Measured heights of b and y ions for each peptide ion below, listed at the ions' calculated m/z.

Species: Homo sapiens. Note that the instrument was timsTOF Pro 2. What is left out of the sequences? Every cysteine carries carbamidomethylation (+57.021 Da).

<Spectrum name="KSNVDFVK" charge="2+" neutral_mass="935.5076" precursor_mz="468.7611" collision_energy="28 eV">
<x>246.181 393.250 429.246 508.277 544.273 607.345 691.341 721.388 790.409 808.420</x>
<rel>20 9 19 30 29 22 28 54 32 100</rel>
<ann>"y2" "y3" "b4" "y4" "b5" "y5" "b6" "y6" "b7" "y7"</ann>
</Spectrum>

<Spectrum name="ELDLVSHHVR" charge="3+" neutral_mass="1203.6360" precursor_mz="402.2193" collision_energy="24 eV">
<x>274.187 274.656 318.172 358.161 367.706 411.246 424.248 481.762 538.304 548.305 635.337 657.345 734.406 847.490</x>
<rel>3 29 21 3 37 38 48 100 33 19 35 17 22 18</rel>
<ann>"y2" "y4 2+" "y5 2+" "b3" "y6 2+" "y3" "y7 2+" "y8 2+" "y9 2+" "y4" "y5" "b6" "y6" "y7"</ann>
</Spectrum>

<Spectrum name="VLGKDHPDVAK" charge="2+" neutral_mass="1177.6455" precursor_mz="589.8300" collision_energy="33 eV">
<x>213.160 218.150 317.218 398.276 432.245 513.303 529.298 650.362 666.357 747.415 781.384 862.442 909.479 961.510 966.500 1032.547 1079.584</x>
<rel>16 22 18 11 17 23 34 29 55 7 24 28 5 11 100 27 15</rel>
<ann>"b2" "y2" "y3" "b4" "y4" "b5" "y5" "b6" "y6" "b7" "y7" "b8" "y8" "b9" "y9" "b10" "y10"</ann>
</Spectrum>

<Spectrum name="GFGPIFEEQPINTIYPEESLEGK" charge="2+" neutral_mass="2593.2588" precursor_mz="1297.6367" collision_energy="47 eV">
<x>533.293 619.324 748.366 877.409 888.431 1005.468 1051.494 1379.669 1543.779</x>
<rel>100 57 52 60 77 31 45 30 27</rel>
<ann>"y5" "b6" "b7" "b8" "y8" "b9" "y9" "y12" "b14"</ann>
</Spectrum>

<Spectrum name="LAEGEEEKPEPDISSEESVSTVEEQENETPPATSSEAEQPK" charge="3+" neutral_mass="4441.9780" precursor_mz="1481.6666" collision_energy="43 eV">
<x>372.224 501.267 572.304 875.411 886.415 976.458 1050.964 1112.511 1241.601 1287.588 1585.734</x>
<rel>72 46 100 53 13 39 67 61 61 96 13</rel>
<ann>"y3" "y4" "y5" "y8" "b8" "y9" "y19 2+" "b10" "y12" "y24 2+" "y15"</ann>
</Spectrum>

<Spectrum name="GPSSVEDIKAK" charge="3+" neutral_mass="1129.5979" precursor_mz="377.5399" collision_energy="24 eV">
<x>329.146 346.245 352.203 401.737 428.214 445.253 459.329 488.769 537.295 574.356 672.284 703.398 802.467 889.499 976.531</x>
<rel>41 29 82 56 36 18 47 59 83 28 19 100 99 43 8</rel>
<ann>"b4" "y3" "y6 2+" "y7 2+" "b5" "y8 2+" "y4" "y9 2+" "y10 2+" "y5" "b7" "y6" "y7" "y8" "y9"</ann>
</Spectrum>

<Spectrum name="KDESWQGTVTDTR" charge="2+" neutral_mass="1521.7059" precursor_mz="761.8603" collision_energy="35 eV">
<x>276.167 492.241 646.283 749.379 774.342 1150.549 1247.554 1394.618</x>
<rel>52 51 100 37 15 14 35 63</rel>
<ann>"y2" "y4" "b5" "y7" "b6" "y10" "b11" "y12"</ann>
</Spectrum>

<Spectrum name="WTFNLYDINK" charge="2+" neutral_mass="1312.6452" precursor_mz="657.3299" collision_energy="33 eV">
<x>261.156 374.240 489.267 652.330 662.330 765.414 879.457 1026.526 1127.573</x>
<rel>94 54 100 78 67 39 16 84 83</rel>
<ann>"y2" "y3" "y4" "y5" "b5" "y6" "y7" "y8" "y9"</ann>
</Spectrum>